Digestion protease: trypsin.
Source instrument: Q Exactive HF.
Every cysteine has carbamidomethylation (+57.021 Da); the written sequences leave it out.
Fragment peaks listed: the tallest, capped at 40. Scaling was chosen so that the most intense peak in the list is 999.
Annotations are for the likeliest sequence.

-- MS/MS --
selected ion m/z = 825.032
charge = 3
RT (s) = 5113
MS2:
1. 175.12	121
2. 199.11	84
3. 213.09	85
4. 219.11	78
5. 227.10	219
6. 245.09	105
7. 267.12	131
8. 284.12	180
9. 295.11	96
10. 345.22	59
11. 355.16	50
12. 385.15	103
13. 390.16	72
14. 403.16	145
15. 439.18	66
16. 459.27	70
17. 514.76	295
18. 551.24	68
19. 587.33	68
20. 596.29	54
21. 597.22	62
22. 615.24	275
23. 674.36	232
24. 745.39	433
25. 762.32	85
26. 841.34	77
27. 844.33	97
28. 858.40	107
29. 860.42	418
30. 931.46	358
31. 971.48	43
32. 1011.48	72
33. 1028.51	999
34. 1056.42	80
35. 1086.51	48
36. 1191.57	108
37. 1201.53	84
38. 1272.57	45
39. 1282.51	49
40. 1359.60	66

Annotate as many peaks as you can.
175.12 [y1 +R], 345.22 [y3 +GI], 459.27 [y4 +N], 587.33 [y5 +Q], 674.36 [y6 +S], 745.39 [y7 +A], 860.42 [y8 +D], 931.46 [y9 +A], 1028.51 [y10 +P], 514.76 [y10^2], 1191.57 [y11 +Y], 596.29 [y11^2], 295.11 [b2 +YM], 844.33 [b7], 1056.42 [b9 +PD], 1282.51 [b11 +PE], 1011.48 [y10-NH3], 267.12 [a2], 199.11 [internal-TP], 213.09 [internal-PD], 227.10 [internal-PE], 245.09 [internal-PM(ox)], 284.12 [internal-PAD], 355.16 [internal-PADA], 390.16 [internal-PEY], 403.16 [internal-PM(ox)GT], 439.18 [internal-PDPE], 615.24 [internal-PM(ox)GTPD]

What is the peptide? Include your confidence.
#1 YMFPM(ox)GTPDPEYPADASQNGIR: fairly high